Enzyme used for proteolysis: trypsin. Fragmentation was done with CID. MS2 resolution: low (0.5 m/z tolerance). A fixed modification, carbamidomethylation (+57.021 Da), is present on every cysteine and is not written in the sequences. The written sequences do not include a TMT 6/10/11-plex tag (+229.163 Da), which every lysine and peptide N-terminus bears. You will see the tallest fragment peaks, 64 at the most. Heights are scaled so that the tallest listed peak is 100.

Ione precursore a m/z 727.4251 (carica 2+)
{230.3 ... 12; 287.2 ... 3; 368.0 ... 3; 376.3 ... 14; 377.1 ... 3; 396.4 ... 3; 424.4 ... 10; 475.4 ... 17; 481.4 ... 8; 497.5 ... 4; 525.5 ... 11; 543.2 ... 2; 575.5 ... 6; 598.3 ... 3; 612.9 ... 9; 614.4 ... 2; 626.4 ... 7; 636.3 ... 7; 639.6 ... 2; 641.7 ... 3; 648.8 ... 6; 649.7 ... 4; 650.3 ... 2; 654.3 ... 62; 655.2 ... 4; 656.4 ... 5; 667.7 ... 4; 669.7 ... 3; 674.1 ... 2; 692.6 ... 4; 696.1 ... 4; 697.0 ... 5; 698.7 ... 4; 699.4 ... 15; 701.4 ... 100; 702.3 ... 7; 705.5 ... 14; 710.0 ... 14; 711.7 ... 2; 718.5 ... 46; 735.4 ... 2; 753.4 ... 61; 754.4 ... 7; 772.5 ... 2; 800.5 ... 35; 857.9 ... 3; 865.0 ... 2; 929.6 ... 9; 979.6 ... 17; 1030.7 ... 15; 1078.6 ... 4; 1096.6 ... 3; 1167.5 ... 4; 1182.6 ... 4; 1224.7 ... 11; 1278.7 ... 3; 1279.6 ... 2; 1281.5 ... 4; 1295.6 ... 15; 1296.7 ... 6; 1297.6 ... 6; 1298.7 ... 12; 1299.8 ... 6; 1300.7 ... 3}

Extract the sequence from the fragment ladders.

With a charge of 2+, the precursor at m/z 727.4251 amounts to 1452.836 Da as a neutral molecule.

Stepping through the y ions from the C-terminus, beginning from water plus a proton (19.018):
y1 376.3: +357.3 = K(+229.16)
y2 475.4: +99.1 = V
y4 701.4: +226.0 = maybe E + P, or L/I + L/I; order not shown
y5 800.5: +99.1 = V
y6 929.6: +129.1 = E
y7 1030.7: +101.1 = T
Step from the last y ion to MH+: 423.1 = maybe G + H, or P + P, after taking off the terminal +229.16; order not shown

b ladder, read from the N-terminal end, beginning with a proton (1.007):
b1 287.2: +286.2 = G with the terminal +229.16
b2 424.4: +137.2 = H
b3 525.5: +101.1 = T
b4 654.3: +128.8 = E
b5 753.4: +99.1 = V
b7 979.6: +226.2 = maybe E + P, or L/I + L/I; order not shown
b8 1078.6: +99.0 = V
MH+ less water exceeds the last b ion by 357.2, corresponding to K(+229.16)

Together the steps give GHTEV<226.2>VK, with each open stretch written as its mass.

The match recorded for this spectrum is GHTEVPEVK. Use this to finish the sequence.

- PE: calculated 226.095, observed 226.2
The peptide's calculated mass is 1452.834 Da.

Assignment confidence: 99%
Peak assignments:
y4	701.4
b4	654.3
b5	753.4
precursor-H2O 2+	718.5
y5	800.5
b7	979.6
y2	475.4
y7	1030.7
y1	376.3
b3	525.5
b2	424.4
y6	929.6
b7-H2O 2+	481.4
b4-H2O	636.3
a4	626.4
b5 13C	754.4
y4 13C	702.3
b8	1078.6
b4 13C	655.2
a3	497.5
a2	396.4
b1	287.2
b5-H2O	735.4